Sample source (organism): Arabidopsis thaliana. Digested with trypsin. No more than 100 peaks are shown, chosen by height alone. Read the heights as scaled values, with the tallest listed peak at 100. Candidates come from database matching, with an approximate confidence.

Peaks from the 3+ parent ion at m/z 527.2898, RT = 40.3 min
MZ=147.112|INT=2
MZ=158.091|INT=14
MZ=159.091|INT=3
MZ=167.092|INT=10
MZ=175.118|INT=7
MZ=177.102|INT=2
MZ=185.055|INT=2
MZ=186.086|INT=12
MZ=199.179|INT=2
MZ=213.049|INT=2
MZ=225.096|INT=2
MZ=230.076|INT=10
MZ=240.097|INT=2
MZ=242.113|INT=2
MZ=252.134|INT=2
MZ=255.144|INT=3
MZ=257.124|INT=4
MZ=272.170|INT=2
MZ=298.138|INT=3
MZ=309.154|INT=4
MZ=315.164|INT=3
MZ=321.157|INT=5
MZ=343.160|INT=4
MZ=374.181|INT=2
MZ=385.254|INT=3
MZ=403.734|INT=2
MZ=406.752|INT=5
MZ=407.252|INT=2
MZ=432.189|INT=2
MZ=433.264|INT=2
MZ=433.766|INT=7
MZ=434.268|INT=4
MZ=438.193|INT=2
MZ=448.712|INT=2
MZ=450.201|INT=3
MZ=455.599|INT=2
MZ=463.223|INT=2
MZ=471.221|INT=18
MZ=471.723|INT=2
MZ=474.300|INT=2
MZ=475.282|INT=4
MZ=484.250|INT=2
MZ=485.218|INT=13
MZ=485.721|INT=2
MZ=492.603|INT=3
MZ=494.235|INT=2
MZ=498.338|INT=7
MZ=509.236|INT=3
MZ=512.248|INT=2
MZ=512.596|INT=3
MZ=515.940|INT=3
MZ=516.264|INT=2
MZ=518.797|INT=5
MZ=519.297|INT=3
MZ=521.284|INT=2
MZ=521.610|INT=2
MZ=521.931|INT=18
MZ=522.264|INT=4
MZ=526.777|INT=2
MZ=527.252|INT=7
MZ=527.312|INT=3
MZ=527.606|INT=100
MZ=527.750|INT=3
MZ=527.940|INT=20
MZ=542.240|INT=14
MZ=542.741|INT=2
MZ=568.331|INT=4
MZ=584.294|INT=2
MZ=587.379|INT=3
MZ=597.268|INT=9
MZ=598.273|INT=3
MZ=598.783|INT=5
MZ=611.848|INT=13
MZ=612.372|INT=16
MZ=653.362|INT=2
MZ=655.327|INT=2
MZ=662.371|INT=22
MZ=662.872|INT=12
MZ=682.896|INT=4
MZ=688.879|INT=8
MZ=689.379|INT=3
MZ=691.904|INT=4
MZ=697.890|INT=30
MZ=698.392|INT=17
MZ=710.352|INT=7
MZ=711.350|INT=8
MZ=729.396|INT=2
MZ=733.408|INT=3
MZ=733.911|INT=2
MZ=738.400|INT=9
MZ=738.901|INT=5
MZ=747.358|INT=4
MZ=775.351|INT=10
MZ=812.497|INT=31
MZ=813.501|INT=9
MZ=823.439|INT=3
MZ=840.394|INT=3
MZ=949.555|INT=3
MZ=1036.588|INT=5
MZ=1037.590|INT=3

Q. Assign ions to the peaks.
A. 175.118 y1, 474.300 y4, 812.497 y7, 406.752 y7(2+), 949.555 y8, 475.282 y8(2+), 1036.588 y9, 518.797 y9(2+), 568.331 y10(2+), 611.848 y11(2+), 662.371 y12(2+), 697.890 y13(2+), 733.408 y14(2+), 186.086 b2, 257.124 b3, 653.362 y12-18(2+), 688.879 y13-18(2+), 240.097 b3-17, 158.091 a2, 521.284 parent-18(3+), 521.610 parent-17(3+), 407.252 y7(2+) iso1, 519.297 y9(2+) iso1, 662.872 y12(2+) iso1, 689.379 y13-18(2+) iso1, 698.392 y13(2+) iso1, 733.911 y14(2+) iso1, 813.501 y7 iso1, 1037.590 y9 iso1

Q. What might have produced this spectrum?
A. NAATSVSHPQLSVLR (confident, 99%)